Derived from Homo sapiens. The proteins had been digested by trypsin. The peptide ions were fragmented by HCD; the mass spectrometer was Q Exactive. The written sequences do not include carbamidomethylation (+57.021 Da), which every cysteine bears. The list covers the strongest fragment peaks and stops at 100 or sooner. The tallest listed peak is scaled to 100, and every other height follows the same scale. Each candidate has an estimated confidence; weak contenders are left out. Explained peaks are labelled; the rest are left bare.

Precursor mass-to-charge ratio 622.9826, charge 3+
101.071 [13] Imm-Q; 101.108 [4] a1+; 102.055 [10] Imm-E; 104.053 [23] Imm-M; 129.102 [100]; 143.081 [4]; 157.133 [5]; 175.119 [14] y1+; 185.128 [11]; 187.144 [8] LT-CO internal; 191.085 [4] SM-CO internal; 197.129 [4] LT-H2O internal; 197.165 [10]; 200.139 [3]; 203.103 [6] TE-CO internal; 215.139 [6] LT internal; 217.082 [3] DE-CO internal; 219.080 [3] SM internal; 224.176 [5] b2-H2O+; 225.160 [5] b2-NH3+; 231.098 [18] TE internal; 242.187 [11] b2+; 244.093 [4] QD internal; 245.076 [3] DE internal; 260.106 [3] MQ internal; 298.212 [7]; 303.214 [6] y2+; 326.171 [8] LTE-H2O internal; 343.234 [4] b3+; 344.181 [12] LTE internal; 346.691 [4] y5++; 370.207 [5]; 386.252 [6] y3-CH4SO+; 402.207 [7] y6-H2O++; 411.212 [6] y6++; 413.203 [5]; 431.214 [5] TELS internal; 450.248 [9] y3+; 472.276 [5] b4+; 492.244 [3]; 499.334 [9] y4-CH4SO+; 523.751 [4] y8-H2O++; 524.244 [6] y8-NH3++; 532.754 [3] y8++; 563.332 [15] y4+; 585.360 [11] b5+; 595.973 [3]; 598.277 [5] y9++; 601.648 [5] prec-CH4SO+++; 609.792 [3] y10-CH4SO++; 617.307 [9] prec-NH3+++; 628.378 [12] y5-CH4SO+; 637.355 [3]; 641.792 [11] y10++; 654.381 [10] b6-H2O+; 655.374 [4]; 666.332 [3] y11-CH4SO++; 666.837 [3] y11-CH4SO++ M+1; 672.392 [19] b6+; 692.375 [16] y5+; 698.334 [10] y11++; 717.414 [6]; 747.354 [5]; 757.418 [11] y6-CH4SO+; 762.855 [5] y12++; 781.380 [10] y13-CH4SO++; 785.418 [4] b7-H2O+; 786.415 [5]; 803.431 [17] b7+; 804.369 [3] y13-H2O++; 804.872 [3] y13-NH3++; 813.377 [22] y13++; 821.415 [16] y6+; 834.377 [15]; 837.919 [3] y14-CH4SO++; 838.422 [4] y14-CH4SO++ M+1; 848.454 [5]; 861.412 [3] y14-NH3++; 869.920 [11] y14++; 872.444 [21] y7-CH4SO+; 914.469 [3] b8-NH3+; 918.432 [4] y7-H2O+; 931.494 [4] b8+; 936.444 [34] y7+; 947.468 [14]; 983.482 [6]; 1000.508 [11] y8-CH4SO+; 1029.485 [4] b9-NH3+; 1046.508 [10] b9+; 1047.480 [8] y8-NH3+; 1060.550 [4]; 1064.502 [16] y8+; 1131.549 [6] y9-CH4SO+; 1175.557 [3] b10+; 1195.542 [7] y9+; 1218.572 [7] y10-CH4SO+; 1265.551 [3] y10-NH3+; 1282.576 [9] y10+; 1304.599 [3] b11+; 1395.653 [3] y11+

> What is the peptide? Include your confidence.
KLTELSMQDEELM[Oxidation]KR
Conf.: almost certain
Other candidates: none